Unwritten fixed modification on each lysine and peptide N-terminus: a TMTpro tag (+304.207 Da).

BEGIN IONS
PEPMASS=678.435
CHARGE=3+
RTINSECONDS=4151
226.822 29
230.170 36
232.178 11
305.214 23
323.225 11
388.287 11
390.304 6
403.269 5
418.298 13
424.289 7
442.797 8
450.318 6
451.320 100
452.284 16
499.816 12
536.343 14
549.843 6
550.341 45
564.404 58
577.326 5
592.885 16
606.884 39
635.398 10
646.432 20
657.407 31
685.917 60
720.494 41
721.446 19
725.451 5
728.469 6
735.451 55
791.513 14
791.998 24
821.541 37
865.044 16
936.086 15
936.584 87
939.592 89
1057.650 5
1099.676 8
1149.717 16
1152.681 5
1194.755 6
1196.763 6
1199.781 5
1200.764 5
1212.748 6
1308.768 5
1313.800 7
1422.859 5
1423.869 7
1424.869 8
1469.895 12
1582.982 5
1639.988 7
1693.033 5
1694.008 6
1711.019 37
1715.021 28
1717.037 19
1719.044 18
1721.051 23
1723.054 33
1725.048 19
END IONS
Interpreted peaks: 305.214 -> cleaved tag | 424.289 -> a1 | 442.797 -> b2^2 | 451.320 -> y1 | 452.284 -> b1 | 499.816 -> b4^2 | 550.341 -> b5^2 | 564.404 -> y2 | 606.884 -> b6^2 | 657.407 -> b7^2 | 685.917 -> b8^2 | 720.494 -> y4 | 735.451 -> b9^2 | 791.513 -> y10^2 | 791.998 -> b10^2 | 821.541 -> y5 | 1099.676 -> b5 | 1149.717 -> y9 | 1194.755 -> b6-H2O | 1313.800 -> b7 | 1469.895 -> b9 | 1582.982 -> b10
Proposed peptides: {"FKGGTLTGVIK": "99%"}
Mods: only the fixed ones
Calculated monoisotopic mass: 2032.2866 Da
Share of listed intensity explained: 48%
Cleavages seen: 9 of 10
Protein match: Uncharacterized protein (Bd0147, Q6MRE0)
Location: 122-132
Protein's organism: Bdellovibrio bacteriovorus
Observed mass: 2032.283 Da

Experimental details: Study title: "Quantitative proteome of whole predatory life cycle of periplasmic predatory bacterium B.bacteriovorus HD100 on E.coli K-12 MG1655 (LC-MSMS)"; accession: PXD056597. Sample organism: Bdellovibrio bacteriovorus HD100. Recorded for this sample: strain: HD100 and K-12 MG1655; material: cell pellet; genotype: wild type; medium: Ca/HEPES buffer. The proteins underwent trypsin digestion. The mass spectrometer was Orbitrap Fusion Lumos.